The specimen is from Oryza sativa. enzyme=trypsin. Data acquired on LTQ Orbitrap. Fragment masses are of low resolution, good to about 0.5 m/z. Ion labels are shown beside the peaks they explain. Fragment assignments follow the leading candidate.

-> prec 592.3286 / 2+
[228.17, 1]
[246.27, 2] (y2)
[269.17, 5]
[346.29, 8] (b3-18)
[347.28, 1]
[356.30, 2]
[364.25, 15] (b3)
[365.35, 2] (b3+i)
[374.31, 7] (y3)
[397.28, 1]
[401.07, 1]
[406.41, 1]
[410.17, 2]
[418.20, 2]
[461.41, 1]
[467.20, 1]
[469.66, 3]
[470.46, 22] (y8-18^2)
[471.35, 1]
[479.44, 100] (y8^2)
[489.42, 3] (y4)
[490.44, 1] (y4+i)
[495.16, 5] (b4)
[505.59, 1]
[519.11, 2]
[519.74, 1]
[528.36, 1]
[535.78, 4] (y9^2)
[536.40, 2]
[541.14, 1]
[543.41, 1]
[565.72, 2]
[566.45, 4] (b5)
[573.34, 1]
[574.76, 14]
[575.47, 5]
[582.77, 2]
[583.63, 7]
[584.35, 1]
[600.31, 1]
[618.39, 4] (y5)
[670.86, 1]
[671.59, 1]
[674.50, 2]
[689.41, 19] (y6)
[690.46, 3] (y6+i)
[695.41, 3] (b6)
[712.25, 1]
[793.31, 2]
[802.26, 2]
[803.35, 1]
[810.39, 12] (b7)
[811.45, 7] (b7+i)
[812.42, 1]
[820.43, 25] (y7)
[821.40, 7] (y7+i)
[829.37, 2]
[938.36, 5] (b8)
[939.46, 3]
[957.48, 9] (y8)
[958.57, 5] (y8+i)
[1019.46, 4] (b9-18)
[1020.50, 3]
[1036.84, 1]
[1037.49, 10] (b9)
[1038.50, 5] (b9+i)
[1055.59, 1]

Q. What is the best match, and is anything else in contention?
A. LIHMAEDKVK, confident

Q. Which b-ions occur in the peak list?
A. b3, b4, b5, b6, b7, b8 and b9.

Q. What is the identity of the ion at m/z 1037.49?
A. The ion b9 accounts for m/z 1037.49: the first 9 residues (LIHMAEDKV), charge 1+.

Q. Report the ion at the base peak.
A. The ion at m/z 479.44 is y8^2, corresponding to the last 8 residues (HMAEDKVK), charge 2+.